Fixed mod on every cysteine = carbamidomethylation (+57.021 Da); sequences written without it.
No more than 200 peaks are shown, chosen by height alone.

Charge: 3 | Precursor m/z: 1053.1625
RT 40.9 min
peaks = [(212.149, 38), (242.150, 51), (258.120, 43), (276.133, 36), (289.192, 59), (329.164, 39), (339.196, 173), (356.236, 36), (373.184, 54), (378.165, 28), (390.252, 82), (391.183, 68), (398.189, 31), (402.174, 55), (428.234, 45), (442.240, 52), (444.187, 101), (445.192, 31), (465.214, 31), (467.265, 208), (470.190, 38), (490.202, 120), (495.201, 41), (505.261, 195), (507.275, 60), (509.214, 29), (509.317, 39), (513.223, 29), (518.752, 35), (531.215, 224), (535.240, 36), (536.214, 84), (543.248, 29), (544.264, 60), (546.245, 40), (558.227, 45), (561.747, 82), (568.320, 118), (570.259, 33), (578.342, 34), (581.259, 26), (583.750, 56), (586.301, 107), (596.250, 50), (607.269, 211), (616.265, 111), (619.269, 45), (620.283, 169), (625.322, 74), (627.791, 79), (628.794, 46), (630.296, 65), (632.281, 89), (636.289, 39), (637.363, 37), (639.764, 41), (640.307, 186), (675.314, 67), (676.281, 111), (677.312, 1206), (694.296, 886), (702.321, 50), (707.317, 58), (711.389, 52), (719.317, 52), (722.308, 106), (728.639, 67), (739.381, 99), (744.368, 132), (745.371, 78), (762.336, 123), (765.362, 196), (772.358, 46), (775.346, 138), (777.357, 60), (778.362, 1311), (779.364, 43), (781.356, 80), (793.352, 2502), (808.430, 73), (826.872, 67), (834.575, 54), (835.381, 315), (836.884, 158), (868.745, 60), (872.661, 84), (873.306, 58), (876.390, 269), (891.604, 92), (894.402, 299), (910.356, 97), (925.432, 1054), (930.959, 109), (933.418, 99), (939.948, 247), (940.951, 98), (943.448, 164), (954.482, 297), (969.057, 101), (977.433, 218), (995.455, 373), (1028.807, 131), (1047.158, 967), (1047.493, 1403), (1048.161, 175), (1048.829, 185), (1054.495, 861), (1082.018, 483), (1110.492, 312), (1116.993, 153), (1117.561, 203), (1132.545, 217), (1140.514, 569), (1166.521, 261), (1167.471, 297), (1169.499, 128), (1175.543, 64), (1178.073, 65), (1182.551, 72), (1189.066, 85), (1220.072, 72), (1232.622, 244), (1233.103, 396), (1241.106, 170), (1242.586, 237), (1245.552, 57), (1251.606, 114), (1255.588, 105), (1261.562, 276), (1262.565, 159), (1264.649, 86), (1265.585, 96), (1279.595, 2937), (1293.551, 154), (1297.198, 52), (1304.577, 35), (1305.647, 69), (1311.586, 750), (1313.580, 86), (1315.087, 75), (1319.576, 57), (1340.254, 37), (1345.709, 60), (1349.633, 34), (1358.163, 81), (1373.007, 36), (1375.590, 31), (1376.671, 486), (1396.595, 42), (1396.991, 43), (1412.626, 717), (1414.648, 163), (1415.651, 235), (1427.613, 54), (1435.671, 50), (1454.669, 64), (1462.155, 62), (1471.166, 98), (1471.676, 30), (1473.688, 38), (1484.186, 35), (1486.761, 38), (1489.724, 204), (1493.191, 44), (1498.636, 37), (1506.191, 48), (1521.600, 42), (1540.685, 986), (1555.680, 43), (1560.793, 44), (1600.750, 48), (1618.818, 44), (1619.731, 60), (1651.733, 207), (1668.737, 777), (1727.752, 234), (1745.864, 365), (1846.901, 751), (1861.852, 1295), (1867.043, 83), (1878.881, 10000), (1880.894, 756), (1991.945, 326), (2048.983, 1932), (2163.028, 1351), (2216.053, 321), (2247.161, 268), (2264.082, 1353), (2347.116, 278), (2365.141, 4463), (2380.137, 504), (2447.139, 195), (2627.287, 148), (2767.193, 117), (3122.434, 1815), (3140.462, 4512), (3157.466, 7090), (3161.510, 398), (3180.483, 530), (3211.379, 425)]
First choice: WAADSYVTTNGLPIQQTGNSQFTGDDTAAK (0.99)
Modified residues: none | Elemental formula: C136H205N37O50 | Error: +0.7 ppm | Matched intensity: 72% | Bonds covered: 24 of 29 | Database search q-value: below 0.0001 | Taxon: Flavobacterium johnsoniae | Order taken from the database: W1-A2, S20-Q21, D26-T27, A28-K30
Peak labels: y18 at 1878.881; precursor at 3157.466; y23 at 2365.141; b12 at 1279.595; b7 at 793.352; y20 at 2048.983; precursor-H2O(3+) isotope at 1047.493; y22 at 2264.082; y21 at 2163.028; y8 at 778.362; y18-NH3 at 1861.852; y7 at 677.312; y9 at 925.432; y15 at 1540.685; precursor-H2O(3+) at 1047.158; b6 at 694.296; y16 at 1668.737; b17 at 1846.901; y13 at 1311.586; y14 at 1412.626; y11 at 1140.514; b22 at 2380.137; b13 at 1376.671; y21(2+) at 1082.018; b9 at 995.455; b16 at 1745.864; y19 at 1991.945; b21-NH3 at 2216.053; b8 at 894.402; y23-H2O at 2347.116; b12-H2O at 1261.562; b8-H2O at 876.390; b11 at 1166.521; y18(2+) at 939.948; y24(2+) at 1232.622; b5 at 531.215; b9-H2O at 977.433; y22(2+) at 1132.545; int(PIQQ) at 467.265; y16-NH3 at 1651.733; b14 at 1489.724; a7 at 765.362; y5 at 505.261; y24-NH3 at 2447.139; y6 at 620.283; b12-H2O isotope at 1262.565; y13-H2O at 1293.551; y25 at 2627.287; b7-H2O at 775.346; y15-NH3(2+) at 762.336; a12 at 1251.606; b6-H2O at 676.281; y18-H2O(2+) at 930.959; b4 at 444.187; y11-H2O(2+) at 561.747; y12(2+) at 627.791; y25-NH3(2+) at 1305.647; y3 at 289.192; int(IQ) at 242.150; b15-NH3 at 1600.750; y12-NH3(2+) at 619.269; y8 isotope at 779.364; b2 at 258.120; b3 at 329.164; int(QF) at 276.133; b4 isotope at 445.192

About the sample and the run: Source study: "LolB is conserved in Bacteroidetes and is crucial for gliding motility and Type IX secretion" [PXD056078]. Taxonomy: Flavobacterium johnsoniae. Outer membrane fractions of Flavobacterium johnsoniae wild type and lolA1 or lolB1 deletion strains grown in rich CYE medium were compared by label-free proteomics. The aim was to see which outer membrane proteins and lipoproteins, especially gliding and Type IX secretion components, depend on LolA1 and LolB1. Digestion enzyme: trypsin. The spectra were recorded on timsTOF Pro.